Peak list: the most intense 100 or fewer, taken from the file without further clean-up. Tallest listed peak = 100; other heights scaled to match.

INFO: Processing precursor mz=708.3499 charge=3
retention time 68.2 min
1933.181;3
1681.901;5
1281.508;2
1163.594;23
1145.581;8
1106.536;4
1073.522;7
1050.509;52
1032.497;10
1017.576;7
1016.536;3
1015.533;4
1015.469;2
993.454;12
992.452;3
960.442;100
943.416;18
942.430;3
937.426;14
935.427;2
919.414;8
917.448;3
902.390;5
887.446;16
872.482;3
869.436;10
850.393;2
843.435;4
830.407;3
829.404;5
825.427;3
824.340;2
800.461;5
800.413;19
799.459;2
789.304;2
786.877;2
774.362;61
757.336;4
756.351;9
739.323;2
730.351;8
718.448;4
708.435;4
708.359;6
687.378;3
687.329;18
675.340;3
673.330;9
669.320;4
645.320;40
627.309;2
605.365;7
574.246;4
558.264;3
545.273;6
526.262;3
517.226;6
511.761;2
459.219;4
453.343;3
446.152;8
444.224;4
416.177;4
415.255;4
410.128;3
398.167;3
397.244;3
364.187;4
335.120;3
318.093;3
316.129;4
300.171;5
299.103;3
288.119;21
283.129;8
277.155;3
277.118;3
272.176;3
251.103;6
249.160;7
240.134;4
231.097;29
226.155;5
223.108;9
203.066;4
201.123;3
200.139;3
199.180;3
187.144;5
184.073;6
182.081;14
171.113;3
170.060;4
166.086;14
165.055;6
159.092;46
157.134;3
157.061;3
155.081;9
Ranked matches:
  SDDQKIISYLWEKTQGPD	99%
Modified residues: none
Calculated monoisotopic mass: 2122.0219 Da
Error: +2.8 ppm
Explained intensity: 69%
Cleavages seen: 15 of 17
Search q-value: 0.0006
Protein: Dyslexia-associated protein KIAA0319-like protein (KIAA0319L, Q8IZA0)
Organism: Homo sapiens
Peak assignments:
155.081 GP internal
159.092 imm(W)
201.123 IS internal
203.066 b2
223.108 SY-CO internal
231.097 y2
249.160 YL-CO internal
251.103 SY internal
272.176 LW-CO internal
277.155 YL internal
288.119 y3
300.171 LW internal
316.129 WE internal
318.093 b3
364.187 ISY internal
398.167 y4-H2O
416.177 y4
444.224 b8^2+
446.152 b4
517.226 y5
545.273 WEKT internal
574.246 b5
627.309 y6-H2O
645.320 y6
669.320 b6-H2O
675.340 b11^2+
687.329 b6
756.351 y7-H2O
757.336 y7-NH3
774.362 y7
800.413 b7
869.436 b8-H2O
887.446 b8
942.430 y8-H2O
943.416 y8-NH3
960.442 y8
1032.497 b9-H2O
1050.509 b9
1073.522 y9
1145.581 b10-H2O
1163.594 b10

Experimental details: Species listed for the study: Homo sapiens and Human immunodeficiency virus 1. Conditions of this sample: strain: CD4.221-C*12:02; material: B lymphoblastoid cells; treatment: HIV-1 NL4-3 PolV472A infection; genotype: virus Pol V472A mutant; time: 3 days post infection; extract: HLA class I peptides (W6/32 immunoprecipitation); fraction: even fraction pool. Sample preparation did not include digestion with a protease. MS used: Q Exactive HF.